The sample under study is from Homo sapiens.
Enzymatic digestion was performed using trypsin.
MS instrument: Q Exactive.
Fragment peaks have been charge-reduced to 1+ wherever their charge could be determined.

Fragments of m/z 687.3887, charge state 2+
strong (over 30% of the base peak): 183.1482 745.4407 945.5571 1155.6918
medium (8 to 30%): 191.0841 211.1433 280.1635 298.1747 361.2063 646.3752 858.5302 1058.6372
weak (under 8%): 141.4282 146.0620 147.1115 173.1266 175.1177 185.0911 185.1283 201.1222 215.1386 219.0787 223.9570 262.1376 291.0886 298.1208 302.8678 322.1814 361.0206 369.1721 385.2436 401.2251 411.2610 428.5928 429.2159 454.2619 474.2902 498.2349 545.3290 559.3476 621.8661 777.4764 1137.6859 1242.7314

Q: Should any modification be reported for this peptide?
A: Negative.

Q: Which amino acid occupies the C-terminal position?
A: That is lysine (K).

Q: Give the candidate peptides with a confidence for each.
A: MSPLSIVTALVDK
Chance of being right: 99%

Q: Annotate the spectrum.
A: {"y1 +K": 147.1115, "y2 +D": 262.1376, "y3 +V": 361.2063, "y4 +L": 474.2902, "y5 +A": 545.3290, "y6 +T": 646.3752, "y7 +V": 745.4407, "y8 +I": 858.5302, "y9 +S": 945.5571, "y10 +L": 1058.6372, "y11 +P": 1155.6918, "y12 +S": 1242.7314, "y12^2": 621.8661, "b2 +MS": 219.0787, "b4 +PL": 429.2159, "y11-H2O": 1137.6859, "b3-H2O": 298.1208, "b5-H2O": 498.2349, "a2": 191.0841, "internal-LS-CO": 173.1266, "internal-PL-CO": 183.1482, "internal-SP": 185.0911, "internal-AL": 185.1283, "internal-LS": 201.1222, "internal-PL": 211.1433, "internal-SPL-H2O": 280.1635, "internal-SPL": 298.1747, "internal-IVTA": 385.2436, "internal-PLSI": 411.2610}

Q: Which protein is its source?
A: Acyl-coenzyme A thioesterase 9, mitochondrial (ACOT9, Q9Y305), residues 139 to 151.

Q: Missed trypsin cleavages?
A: No.

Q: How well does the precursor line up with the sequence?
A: Compared with the calculated m/z (687.3891), the error amounts to -0.5 ppm.

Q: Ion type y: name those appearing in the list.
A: y1, y2, y3, y4, y5, y6, y7, y8, y9, y10, y11 and y12.